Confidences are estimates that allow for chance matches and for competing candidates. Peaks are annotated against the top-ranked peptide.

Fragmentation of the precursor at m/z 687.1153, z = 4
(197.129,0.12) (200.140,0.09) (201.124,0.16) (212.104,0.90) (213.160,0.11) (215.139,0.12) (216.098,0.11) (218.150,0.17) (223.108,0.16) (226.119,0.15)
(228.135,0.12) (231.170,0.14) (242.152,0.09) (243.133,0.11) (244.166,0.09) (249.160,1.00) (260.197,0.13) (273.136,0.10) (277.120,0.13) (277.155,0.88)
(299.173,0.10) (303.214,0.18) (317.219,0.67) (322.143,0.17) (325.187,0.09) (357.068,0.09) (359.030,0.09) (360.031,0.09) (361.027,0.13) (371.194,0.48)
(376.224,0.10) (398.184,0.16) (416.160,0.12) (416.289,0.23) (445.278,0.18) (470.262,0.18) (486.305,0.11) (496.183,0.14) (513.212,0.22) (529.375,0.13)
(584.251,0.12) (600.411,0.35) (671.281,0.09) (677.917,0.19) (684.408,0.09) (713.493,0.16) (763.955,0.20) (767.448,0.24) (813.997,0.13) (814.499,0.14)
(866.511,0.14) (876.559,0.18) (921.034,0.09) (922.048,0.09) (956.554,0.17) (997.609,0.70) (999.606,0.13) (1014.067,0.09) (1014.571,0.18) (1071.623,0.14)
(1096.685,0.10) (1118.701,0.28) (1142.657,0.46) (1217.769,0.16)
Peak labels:
y2	260.197
y3	317.219
b3	322.143
int PNW	398.184
int NWD	416.160
y4	416.289
int PNWD	513.212
y5	529.375
int PNWDA	584.251
y6	600.411
int PNWDAS	671.281
y12++	677.917
y7	713.493
y14++	763.955
y8	876.559
y17++	921.034
y18++	956.554
y19++	1014.067
y19++ M+1	1014.571
y10	1118.701
y11	1217.769
Best match: SAYPNWDASQVTAHVNKYIALVGLK (confidence 99%)
Molecular formula: C126H193N33O36 | Calculated mass: 2744.4286 Da | Error: +1.3 ppm | Matched intensity: 31% | Bond coverage: 15 of 24 | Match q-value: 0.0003 | Protein match: ABC transporter, ATP-binding protein NrtD (NITMOv2_1273, A0A0K2G9Q5) | Position in protein: 105-129 | Taxon: Nitrospira moscoviensis | Residues the ladder does not order: S1-Y3, P4-W6, S9-V11, T12-A13, N16-K17, L24-K25

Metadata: Species: Nitrospira moscoviensis. Sample conditions: strain: M-1; genome: NZ_CP011801.1; material: cells; medium: NOB mineral salts medium with nitrite; setting: membrane bioreactor, steady state; extract: membrane protein fraction (DDM solubilised). The protease used was trypsin. Analysis was carried out on Q Exactive.